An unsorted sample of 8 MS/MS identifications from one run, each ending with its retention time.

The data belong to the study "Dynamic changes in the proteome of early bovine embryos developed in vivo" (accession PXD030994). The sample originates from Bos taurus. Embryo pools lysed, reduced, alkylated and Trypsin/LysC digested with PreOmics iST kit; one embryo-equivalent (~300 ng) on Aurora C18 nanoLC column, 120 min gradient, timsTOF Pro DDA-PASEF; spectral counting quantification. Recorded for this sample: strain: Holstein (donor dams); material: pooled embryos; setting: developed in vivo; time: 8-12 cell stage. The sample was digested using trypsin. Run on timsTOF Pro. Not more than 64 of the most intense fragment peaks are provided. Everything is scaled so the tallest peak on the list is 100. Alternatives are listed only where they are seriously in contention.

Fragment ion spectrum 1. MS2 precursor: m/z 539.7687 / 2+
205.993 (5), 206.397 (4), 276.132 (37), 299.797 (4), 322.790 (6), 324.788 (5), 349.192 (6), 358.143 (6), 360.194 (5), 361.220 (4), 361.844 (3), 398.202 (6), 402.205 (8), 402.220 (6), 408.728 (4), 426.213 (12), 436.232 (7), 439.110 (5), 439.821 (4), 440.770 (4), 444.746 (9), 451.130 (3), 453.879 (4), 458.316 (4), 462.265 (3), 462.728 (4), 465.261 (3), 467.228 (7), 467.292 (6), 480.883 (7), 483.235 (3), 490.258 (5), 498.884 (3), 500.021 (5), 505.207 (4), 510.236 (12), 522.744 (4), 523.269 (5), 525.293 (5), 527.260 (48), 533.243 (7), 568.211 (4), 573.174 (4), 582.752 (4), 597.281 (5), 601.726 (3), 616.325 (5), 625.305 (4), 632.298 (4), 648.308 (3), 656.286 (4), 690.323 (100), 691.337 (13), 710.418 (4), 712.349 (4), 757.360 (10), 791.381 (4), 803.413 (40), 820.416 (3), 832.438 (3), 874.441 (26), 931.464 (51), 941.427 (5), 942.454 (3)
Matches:
#1 FGALYTHNR 99%
Annotated peaks:
mz,ion
276.132,b_3+
402.205,y_6++
426.213,y_3+
510.236,y_4-NH3+
527.260,y_4+
690.323,y_5+
803.413,y_6+
874.441,y_7+
931.464,y_8+
tR = 14.6 min

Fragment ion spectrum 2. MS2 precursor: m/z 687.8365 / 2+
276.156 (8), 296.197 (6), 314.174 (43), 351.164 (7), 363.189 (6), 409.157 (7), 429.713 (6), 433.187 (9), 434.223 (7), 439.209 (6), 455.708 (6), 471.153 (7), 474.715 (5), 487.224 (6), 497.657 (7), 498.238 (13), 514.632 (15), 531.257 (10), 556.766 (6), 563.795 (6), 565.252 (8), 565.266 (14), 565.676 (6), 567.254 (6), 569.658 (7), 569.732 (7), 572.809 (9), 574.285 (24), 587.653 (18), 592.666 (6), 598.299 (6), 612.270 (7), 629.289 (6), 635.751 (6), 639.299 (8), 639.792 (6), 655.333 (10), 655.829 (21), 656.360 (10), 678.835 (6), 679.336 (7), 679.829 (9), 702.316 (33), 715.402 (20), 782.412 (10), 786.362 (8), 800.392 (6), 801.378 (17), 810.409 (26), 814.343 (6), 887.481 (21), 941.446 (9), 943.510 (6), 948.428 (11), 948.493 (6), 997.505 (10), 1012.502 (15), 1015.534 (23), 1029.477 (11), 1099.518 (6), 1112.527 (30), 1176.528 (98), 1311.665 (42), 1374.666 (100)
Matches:
#1 VVDLM(ox)VHMASKE 99%
Annotated peaks:
mz,ion
276.156,y_2+
314.174,b_3+
363.189,y_3+
434.223,y_4+
439.209,VHMA internal
474.715,y_8++
531.257,y_9++
565.266,y_5+
574.285,b_5+
678.835,precursor-H2O++
679.336,precursor-NH3++
702.316,y_6+
801.378,y_7+
810.409,b_7+
941.446,b_8+
948.428,y_8+
948.493,b_9-CH4SO+
997.505,y_9-CH4SO+
1012.502,b_9+
1099.518,b_10+
1176.528,y_10+
1374.666,precursor+
tR = 33.2 min

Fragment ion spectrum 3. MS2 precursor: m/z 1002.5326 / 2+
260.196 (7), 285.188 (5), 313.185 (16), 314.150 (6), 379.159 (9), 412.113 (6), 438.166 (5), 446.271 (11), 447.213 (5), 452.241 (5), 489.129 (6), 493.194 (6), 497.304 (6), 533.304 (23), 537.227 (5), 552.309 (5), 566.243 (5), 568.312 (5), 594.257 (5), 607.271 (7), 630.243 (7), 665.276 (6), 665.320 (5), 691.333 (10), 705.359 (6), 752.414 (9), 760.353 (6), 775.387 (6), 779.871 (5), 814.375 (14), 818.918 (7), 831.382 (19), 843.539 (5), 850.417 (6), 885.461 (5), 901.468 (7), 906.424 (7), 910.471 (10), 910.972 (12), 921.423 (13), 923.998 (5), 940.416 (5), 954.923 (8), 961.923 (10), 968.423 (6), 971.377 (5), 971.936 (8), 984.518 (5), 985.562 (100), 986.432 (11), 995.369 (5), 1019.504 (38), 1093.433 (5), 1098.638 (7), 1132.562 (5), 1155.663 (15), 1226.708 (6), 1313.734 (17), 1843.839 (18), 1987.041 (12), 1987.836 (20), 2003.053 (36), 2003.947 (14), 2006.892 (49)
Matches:
#1 ALQYSQSAGIPELLSWLK 95%
Annotated peaks:
mz,ion
260.196,y_2+
285.188,a_3+
313.185,b_3+
379.159,QYS internal
446.271,y_3+
533.304,y_4+
691.333,b_6+
760.353,b_7-H2O+
831.382,b_8-H2O+
901.468,y_16-H2O++
906.424,b_9+
910.471,y_16++
910.972,y_16++ isotope
985.562,y_8+
1019.504,b_10+
1098.638,y_9+
1155.663,y_10+
1226.708,y_11+
1313.734,y_12+
tR = 96.4 min

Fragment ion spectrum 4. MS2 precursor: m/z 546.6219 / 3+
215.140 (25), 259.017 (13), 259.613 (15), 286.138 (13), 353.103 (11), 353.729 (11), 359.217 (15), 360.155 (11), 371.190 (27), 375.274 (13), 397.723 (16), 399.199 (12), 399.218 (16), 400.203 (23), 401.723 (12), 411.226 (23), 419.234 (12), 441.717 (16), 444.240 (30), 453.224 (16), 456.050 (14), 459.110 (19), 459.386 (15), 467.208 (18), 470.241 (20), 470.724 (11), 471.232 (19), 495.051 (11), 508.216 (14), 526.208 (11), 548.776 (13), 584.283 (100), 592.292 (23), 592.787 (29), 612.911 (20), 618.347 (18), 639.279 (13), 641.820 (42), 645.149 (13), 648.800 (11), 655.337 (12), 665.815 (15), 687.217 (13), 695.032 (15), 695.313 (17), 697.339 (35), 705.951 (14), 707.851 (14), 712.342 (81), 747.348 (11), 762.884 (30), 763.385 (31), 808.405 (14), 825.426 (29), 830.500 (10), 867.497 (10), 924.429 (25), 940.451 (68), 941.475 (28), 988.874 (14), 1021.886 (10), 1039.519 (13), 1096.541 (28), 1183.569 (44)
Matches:
#1 ILEVSGVDLQNASHR 99%
Annotated peaks:
mz,ion
470.241,y_4+
470.724,y_8++
471.232,y_13+++
548.776,y_10++
584.283,y_5+
592.292,y_11++
641.820,y_12++
695.313,y_6-NH3+
697.339,y_13-H2O++
712.342,y_6+
762.884,y_14++
763.385,y_14++ isotope
808.405,y_7-NH3+
825.426,y_7+
940.451,y_8+
1039.519,y_9+
1096.541,y_10+
1183.569,y_11+
tR = 45.9 min

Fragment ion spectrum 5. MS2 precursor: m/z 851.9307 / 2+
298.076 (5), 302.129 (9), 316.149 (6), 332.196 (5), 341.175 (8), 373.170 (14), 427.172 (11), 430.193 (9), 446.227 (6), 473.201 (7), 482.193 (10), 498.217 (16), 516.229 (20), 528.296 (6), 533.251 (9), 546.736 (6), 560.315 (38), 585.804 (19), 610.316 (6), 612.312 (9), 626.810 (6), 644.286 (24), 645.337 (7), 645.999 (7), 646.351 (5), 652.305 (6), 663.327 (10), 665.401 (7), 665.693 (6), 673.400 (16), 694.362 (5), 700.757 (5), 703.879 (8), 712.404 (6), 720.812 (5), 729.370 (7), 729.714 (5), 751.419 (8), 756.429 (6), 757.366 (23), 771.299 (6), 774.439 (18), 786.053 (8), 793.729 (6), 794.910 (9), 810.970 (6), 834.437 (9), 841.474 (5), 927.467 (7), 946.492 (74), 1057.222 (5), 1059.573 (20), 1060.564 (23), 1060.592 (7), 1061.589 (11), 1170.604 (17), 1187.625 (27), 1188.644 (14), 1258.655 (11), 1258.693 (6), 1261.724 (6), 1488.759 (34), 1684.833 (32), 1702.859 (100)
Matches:
#1 DVTEAQIGDTLYLHK 99%
Annotated peaks:
mz,ion
316.149,b_3+
427.172,b_4-H2O+
430.193,TEAQ internal
498.217,b_5-H2O+
516.229,b_5+
560.315,y_4+
585.804,y_10-NH3++
644.286,b_6+
673.400,y_5+
694.362,y_12++
729.370,a_7+
756.429,y_6-H2O+
757.366,b_7+
774.439,y_6+
946.492,y_8+
1059.573,y_9+
1170.604,y_10-NH3+
1187.625,y_10+
1258.693,y_11+
1488.759,y_13+
1702.859,precursor+
tR = 56.2 min

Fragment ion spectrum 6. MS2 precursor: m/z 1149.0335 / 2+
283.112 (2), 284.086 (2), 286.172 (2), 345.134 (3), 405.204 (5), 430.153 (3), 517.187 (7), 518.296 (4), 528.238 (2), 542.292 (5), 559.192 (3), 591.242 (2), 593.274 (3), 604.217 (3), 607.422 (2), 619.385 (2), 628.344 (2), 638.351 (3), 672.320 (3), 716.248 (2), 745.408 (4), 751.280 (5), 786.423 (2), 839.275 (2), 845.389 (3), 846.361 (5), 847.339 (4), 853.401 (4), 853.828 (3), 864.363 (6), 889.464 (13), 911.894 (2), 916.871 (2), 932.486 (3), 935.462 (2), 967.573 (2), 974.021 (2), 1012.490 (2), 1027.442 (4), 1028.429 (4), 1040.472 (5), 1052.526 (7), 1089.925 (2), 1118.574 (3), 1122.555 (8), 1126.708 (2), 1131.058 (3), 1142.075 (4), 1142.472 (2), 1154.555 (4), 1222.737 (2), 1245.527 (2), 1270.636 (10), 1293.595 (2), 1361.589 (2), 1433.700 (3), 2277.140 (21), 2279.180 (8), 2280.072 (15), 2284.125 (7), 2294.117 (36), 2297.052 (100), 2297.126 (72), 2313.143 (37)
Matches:
#1 SQDGESFLYFAYGSNLLTER 99%
Annotated peaks:
mz,ion
405.204,y_3+
517.187,b_5+
518.296,y_4+
604.217,b_6+
745.408,y_6+
751.280,b_7+
846.361,b_8-H2O+
847.339,b_8-NH3+
864.363,b_8+
889.464,y_8+
1027.442,b_9+
1052.526,y_9+
1245.527,b_11+
1270.636,y_11+
1433.700,y_12+
2297.052,precursor+
tR = 90.6 min

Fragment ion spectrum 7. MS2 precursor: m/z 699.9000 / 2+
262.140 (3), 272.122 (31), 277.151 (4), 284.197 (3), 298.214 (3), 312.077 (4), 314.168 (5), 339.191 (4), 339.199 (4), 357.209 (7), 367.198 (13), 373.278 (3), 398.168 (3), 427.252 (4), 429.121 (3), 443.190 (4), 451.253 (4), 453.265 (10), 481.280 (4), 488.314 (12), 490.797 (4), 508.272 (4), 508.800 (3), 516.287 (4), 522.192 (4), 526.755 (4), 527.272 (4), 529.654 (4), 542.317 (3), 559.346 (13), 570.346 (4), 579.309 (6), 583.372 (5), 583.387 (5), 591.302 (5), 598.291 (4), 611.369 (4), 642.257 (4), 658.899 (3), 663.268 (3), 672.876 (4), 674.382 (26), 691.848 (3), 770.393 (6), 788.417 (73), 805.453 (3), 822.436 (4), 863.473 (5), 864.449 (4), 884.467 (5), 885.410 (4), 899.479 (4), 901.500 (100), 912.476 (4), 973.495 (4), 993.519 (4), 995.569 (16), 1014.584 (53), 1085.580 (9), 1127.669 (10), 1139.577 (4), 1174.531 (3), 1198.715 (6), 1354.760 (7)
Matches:
#1 EAALLLNDALSIR 99%
Annotated peaks:
mz,ion
272.122,b_3+
367.198,b_4-H2O+
451.253,y_8++
488.314,y_4+
559.346,y_5+
583.372,a_6+
611.369,b_6+
674.382,y_6+
788.417,y_7+
884.467,y_8-NH3+
901.500,y_8+
1014.584,y_9+
1127.669,y_10+
tR = 77.8 min

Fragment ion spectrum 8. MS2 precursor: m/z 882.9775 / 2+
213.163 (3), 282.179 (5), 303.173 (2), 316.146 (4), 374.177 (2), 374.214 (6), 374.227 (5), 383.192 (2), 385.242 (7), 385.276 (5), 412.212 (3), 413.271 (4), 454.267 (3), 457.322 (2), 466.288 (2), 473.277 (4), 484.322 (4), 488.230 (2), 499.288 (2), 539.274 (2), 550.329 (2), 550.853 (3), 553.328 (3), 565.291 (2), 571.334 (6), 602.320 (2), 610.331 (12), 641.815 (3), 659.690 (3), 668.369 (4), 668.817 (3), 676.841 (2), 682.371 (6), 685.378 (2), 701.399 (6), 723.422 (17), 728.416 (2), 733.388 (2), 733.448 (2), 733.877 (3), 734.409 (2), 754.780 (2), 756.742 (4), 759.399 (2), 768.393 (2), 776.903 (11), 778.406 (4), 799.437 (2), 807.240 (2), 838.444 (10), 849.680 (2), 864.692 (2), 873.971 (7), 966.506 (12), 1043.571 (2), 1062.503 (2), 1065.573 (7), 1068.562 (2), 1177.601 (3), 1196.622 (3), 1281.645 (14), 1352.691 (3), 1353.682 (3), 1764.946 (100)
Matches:
#1 LVSLASEVQDLHVAQR 99%
Annotated peaks:
mz,ion
213.163,b_2+
282.179,b_3-H2O+
303.173,y_2+
316.146,SEV internal
374.214,y_3+
385.276,a_4+
413.271,b_4+
473.277,y_4+
484.322,b_5+
553.328,b_6-H2O+
571.334,b_6+
610.331,y_5+
676.841,y_12++
682.371,b_7-H2O+
723.422,y_6+
733.388,y_13++
768.393,y_14-NH3++
776.903,y_14++
799.437,b_8+
838.444,y_7+
873.971,precursor-H2O++
966.506,y_8+
1065.573,y_9+
1177.601,y_10-NH3+
1281.645,y_11+
1352.691,y_12+
1764.946,precursor+
tR = 63.4 min